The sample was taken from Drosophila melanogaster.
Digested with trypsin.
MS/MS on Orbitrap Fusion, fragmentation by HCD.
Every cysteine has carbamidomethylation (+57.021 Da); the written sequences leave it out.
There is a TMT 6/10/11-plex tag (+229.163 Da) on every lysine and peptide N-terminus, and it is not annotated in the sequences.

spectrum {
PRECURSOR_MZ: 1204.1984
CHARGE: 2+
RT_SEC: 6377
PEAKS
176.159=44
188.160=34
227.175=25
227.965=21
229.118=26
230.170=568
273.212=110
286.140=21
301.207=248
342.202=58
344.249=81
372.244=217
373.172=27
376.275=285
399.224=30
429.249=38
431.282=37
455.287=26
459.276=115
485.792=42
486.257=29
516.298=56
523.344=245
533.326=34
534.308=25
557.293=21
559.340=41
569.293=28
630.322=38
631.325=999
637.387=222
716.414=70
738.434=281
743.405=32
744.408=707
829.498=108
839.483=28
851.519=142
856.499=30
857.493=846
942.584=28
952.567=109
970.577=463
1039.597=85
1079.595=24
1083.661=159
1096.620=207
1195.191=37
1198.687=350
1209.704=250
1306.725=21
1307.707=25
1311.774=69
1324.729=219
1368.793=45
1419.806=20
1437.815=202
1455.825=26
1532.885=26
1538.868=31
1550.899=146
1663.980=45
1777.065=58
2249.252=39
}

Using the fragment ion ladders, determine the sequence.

Converting the precursor at m/z 1204.1984 (2+) to neutral mass gives 2406.382 Da.

In the y series, reading runs from the C-terminus and begins at water plus a proton (19.018):
y1 376.275: +357.257 = K(+229.16)
y2 523.344: +147.069 = F
y3 637.387: +114.043 = N
y4 738.434: +101.047 = T
y5 851.519: +113.085 = L/I
y6 952.567: +101.048 = T
y7 1039.597: +87.030 = S
y8 1096.620: +57.023 = G
y9 1209.704: +113.084 = L/I
y10 1324.729: +115.025 = D
y11 1437.815: +113.086 = L/I
y12 1550.899: +113.084 = L/I
y13 1663.980: +113.081 = L/I
y14 1777.065: +113.085 = L/I
The last y ion falls 630.32 short of MH+, which corresponds to unidentified residues

Beginning at a proton (1.007), read the b ions from the N-terminus:
b1 301.207: +300.200 = A with the terminal +229.16
b2 372.244: +71.037 = A
b3 459.276: +87.032 = S
b4 516.298: +57.022 = G
b5 631.325: +115.027 = D
b6 744.408: +113.083 = L/I
b7 857.493: +113.085 = L/I
b8 970.577: +113.084 = L/I
b9 1083.661: +113.084 = L/I
b10 1198.687: +115.026 = D
b11 1311.774: +113.087 = L/I
b12 1368.793: +57.019 = G
b13 1455.825: +87.032 = S

It matches AASGDLIIIDLGSTLTNFK, which is 2406.378 Da by calculation. The steps do not tell L from I, so the letters chosen there are not shown by the ladders.

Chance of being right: 0.99
Assignments: 227.175 (int(LI)), 229.118 (int(DL)), 230.170 (cleaved tag), 273.212 (a1), 286.140 (int(GDL)), 301.207 (b1), 342.202 (int(DLI)), 344.249 (a2), 372.244 (b2), 373.172 (int(SGDL)), 376.275 (y1), 399.224 (int(GDLI)), 431.282 (a3), 455.287 (int(DLII)), 459.276 (b3), 516.298 (b4), 523.344 (y2), 631.325 (b5), 637.387 (y3), 716.414 (a6), 738.434 (y4), 744.408 (b6), 829.498 (a7), 839.483 (b7-H2O), 851.519 (y5), 857.493 (b7), 942.584 (a8), 952.567 (y6), 970.577 (b8), 1039.597 (y7), 1079.595 (y8-NH3), 1083.661 (b9), 1096.620 (y8), 1195.191 (precursor-H2O^2), 1198.687 (b10), 1209.704 (y9), 1306.725 (y10-H2O), 1307.707 (y10-NH3), 1311.774 (b11), 1324.729 (y10), 1368.793 (b12), 1419.806 (y11-H2O), 1437.815 (y11), 1455.825 (b13), 1532.885 (y12-H2O), 1538.868 (b14-H2O), 1550.899 (y12), 1663.980 (y13), 1777.065 (y14)